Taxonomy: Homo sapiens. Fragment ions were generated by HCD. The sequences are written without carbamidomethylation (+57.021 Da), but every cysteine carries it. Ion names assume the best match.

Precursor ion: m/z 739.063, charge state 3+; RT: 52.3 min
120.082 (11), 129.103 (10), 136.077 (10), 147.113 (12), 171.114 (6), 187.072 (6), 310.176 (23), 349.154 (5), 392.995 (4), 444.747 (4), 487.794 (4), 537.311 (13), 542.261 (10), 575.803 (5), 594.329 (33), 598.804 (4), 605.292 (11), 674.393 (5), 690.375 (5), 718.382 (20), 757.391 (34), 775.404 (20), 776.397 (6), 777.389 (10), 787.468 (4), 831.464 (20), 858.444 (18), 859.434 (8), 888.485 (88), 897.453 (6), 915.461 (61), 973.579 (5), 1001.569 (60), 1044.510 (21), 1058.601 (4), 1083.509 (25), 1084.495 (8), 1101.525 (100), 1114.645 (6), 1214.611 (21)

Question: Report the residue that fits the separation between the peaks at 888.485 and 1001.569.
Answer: Observed 113.084, residue mass 113.084, matched to leucine or isoleucine (L/I).

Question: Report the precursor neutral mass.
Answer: 2214.167 Da. Working: subtract the proton mass 1.00728 from the m/z, then multiply by 3.

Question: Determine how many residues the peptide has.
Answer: Length: 20 residues.

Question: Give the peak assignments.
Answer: 147.11 (y1); 310.18 (y2); 537.31 (y4); 594.33 (y5); 757.39 (y6); 858.44 (y7); 915.46 (y8); 1044.51 (y9); 1101.53 (y10); 1214.61 (y11); 605.29 (b5); 718.38 (b6); 831.46 (b7); 888.49 (b8); 444.75 (b8++); 1001.57 (b9); 1114.65 (b10); 129.10 (y1-H2O); 897.45 (y8-H2O); 1083.51 (y10-H2O); 1084.50 (y10-NH3); 542.26 (y10-H2O++); 598.80 (y11-H2O++); 973.58 (a9); 171.11 (internal IG); 187.07 (internal GE); 349.15 (internal YGQ); 120.08 (imm. F); 136.08 (imm. Y)

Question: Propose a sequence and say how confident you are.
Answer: VDKFDIIGIIGEGTYGQVYK
Posterior probability: 0.99
Also possible: none

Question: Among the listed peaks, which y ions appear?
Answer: y1, y2, y4, y5, y6, y7, y8, y9, y10 and y11.

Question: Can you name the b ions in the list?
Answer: b5, b6, b7, b8, b9 and b10.

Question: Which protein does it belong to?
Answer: Cyclin-dependent kinase 12 (CDK12, Q9NYV4), residues 724 to 743; it is shared, with other genes numbering 1.